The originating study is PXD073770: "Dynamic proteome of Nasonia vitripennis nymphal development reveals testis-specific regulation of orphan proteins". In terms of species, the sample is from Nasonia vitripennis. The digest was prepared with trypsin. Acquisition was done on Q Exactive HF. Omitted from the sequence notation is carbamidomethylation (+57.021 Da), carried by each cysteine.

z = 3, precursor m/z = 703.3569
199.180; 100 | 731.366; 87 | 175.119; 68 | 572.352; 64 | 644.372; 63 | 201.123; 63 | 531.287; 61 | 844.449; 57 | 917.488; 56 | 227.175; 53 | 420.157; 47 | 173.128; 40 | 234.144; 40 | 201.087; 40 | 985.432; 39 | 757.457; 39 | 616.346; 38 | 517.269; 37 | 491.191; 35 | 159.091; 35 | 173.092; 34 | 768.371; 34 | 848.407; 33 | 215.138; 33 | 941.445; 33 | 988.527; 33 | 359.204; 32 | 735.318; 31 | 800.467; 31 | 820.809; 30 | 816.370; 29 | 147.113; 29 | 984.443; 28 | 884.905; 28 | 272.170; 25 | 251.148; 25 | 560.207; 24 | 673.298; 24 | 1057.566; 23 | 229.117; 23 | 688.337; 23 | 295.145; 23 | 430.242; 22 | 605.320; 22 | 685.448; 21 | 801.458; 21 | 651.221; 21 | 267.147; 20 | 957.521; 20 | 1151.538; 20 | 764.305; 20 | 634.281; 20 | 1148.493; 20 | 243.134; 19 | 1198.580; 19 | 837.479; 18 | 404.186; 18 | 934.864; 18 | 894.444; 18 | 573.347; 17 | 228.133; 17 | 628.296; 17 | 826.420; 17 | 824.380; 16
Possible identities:
1. FFLETGQAEQLLDVLNDR: confident, 99%
Modifications: none
Elemental formula: C94H146N24O31
Monoisotopic mass: 2107.0586 Da
Precursor error: -4.6 ppm
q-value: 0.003
Protein: 28S ribosomal protein S27, mitochondrial (A0A7M7G3I3)
Position in protein: 120-137
Taxon: Nasonia vitripennis
Precursor neutral mass: 2107.049 Da
Residues whose order the peaks leave open: L3-A8, E9-Q10, N16-D17
Labelled peaks:
175.12	y1 +R
404.19	y3 +ND
517.27	y4 +L
616.35	y5 +V
731.37	y6 +D
844.45	y7 +L
957.52	y8 +L
295.15	b2 +FF
894.44	b8
1151.54	b10 +EQ
267.15	a2